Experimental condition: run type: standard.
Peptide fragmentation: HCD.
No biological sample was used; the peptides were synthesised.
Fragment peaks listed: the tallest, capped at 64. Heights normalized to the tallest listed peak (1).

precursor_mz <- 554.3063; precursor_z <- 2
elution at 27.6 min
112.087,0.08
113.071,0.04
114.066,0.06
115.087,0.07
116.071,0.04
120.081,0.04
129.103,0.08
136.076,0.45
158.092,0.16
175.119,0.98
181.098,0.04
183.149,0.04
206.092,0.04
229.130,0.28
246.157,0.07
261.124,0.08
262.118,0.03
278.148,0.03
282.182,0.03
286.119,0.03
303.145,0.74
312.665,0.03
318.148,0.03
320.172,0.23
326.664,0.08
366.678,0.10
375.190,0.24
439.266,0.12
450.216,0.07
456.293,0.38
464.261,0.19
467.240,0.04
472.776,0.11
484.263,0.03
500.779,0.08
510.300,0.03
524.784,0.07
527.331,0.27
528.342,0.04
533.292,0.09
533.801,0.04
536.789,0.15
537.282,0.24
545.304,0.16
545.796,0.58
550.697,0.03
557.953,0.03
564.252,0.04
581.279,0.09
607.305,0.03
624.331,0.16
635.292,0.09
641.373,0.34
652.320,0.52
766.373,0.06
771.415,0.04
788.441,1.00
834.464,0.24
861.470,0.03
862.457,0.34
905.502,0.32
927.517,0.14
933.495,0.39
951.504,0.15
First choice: YRFNAPIAR (99%)
Modified residues: none
Theoretical neutral mass: 1106.5985 Da
Error: -0.4 ppm
Bond coverage: 8 of 8
Precursor neutral mass: 1106.598 Da
Ions assigned: [(112.087, "R-NH3 immonium"), (120.081, "F immonium"), (136.076, "Y immonium"), (158.092, "y1-NH3"), (175.119, "y1"), (229.130, "y2-NH3"), (246.157, "y2"), (262.118, "int. FN"), (282.182, "int. API"), (303.145, "b2-NH3"), (318.148, "b5-NH3^2"), (320.172, "b2"), (326.664, "b5^2"), (366.678, "b6-NH3^2"), (375.190, "b6^2"), (439.266, "y4-NH3"), (450.216, "b3-NH3"), (456.293, "y4"), (464.261, "y8-NH3^2"), (467.240, "b3"), (472.776, "y8^2"), (510.300, "y5-NH3"), (527.331, "y5"), (545.304, "parent-H2O^2"), (545.796, "parent-NH3^2"), (564.252, "b4-NH3"), (581.279, "b4"), (635.292, "b5-NH3"), (641.373, "y6"), (652.320, "b5"), (771.415, "y7-NH3"), (788.441, "y7"), (834.464, "a7"), (862.457, "b7"), (905.502, "a8"), (927.517, "y8-NH3"), (933.495, "b8")]